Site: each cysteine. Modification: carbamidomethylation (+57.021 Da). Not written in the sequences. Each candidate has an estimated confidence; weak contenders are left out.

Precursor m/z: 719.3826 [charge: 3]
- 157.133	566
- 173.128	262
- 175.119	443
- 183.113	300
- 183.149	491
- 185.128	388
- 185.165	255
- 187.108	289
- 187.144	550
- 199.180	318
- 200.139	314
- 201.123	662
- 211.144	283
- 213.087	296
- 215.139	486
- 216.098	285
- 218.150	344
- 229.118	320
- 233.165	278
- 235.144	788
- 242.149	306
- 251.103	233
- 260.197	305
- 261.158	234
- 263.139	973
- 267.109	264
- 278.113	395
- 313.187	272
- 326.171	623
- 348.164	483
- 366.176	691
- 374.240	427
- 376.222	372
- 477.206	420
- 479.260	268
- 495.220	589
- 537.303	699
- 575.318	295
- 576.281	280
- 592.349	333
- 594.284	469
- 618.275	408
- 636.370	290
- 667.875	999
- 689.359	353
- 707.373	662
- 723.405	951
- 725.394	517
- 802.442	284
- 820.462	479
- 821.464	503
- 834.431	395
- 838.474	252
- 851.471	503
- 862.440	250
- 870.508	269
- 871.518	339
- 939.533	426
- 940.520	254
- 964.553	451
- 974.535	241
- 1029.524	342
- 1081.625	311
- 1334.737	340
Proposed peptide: VYIAQPLDYELQSVYNLK, probability 99%
Formula: C101H154N22O30
Calculated monoisotopic mass: 2155.1201 Da
Explained intensity: 27%
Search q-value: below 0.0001
Protein: Cadherin-17 precursor (cdh17, A0AB13A8W0)
Taxon: Danio rerio
Measured neutral mass: 2155.126 Da
Labelled peaks:
260.20  y2
374.24  y3
537.30  y4
636.37  y5
723.41  y6
964.55  y8
263.14  b2
376.22  b3
575.32  b5
834.43  y7-NH3
235.14  a2
313.19  IAQ internal
326.17  PLD internal
618.28  PLDYE internal
Further peaks fit a co-eluting peptide: EVHEVLLPGLQTLHDALAAK, 3+, precursor 718.73. Ions: y2 218.15, b2 229.12, b3 366.18, b4 495.22, b5 594.28, b6 707.37, y7 725.39, b7 820.46, y8 838.47, b9 974.54, y13 1334.74

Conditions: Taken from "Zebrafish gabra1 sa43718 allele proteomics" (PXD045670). Derived from Danio rerio. TCA precipitation, PreOmics iST tryptic digestion, C18 nanoLC (180 min gradient), Q Exactive Plus DDA top10 positive mode, label-free spectral counts. Sample details: material: whole brain homogenate. The peptides result from digestion with trypsin.